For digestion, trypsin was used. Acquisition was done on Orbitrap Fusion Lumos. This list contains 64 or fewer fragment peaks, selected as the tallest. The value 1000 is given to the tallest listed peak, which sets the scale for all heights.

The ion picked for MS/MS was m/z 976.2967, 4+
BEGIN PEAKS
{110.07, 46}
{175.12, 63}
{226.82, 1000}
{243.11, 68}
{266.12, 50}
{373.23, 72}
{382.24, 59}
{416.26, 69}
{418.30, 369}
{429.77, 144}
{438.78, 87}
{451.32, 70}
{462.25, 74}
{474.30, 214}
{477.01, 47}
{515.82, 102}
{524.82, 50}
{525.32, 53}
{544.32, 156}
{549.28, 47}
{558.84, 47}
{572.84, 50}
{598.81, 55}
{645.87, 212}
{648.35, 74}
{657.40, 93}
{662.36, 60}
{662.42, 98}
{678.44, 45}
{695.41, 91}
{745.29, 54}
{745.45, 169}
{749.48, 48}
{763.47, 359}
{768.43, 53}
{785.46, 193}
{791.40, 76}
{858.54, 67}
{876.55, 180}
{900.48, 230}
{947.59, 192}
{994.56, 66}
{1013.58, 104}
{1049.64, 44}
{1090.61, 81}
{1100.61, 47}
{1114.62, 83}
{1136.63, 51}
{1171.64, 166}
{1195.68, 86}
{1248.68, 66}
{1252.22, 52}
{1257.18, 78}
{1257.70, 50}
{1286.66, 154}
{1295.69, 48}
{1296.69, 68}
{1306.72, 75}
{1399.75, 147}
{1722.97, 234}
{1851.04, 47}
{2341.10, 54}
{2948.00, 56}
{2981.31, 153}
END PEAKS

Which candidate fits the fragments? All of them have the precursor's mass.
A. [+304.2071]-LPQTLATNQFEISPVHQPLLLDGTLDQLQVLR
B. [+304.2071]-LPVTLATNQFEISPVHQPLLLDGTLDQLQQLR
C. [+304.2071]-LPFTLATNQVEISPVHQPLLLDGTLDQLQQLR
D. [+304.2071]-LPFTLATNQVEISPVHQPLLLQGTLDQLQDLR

C
b and y ions matched in the spectrum: 3 for A, 19 for B, 24 for C and 16 for D.

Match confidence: secure, 99%
Assigned peaks: imm H (110.07), y1 (175.12), internal NQ (243.11), internal HQ (266.12), y3 (416.26), b1 (418.30), internal PVHQ (462.25), y4 (544.32), y5 (657.40), b3 (662.42), b4-H2O (745.45), b4 (763.47), y6-NH3 (768.43), y6 (785.46), b5-H2O (858.54), b5 (876.55), y7 (900.48), b6 (947.59), y17++ (994.56), y8 (1013.58), b17++ (1090.61), y9 (1114.62), y10 (1171.64), b19++ (1195.68), y22-NH3++ (1248.68), b20++ (1252.22), y22++ (1257.18), y11 (1286.66), y23++ (1306.72), y12 (1399.75), y15 (1722.97), y16 (1851.04)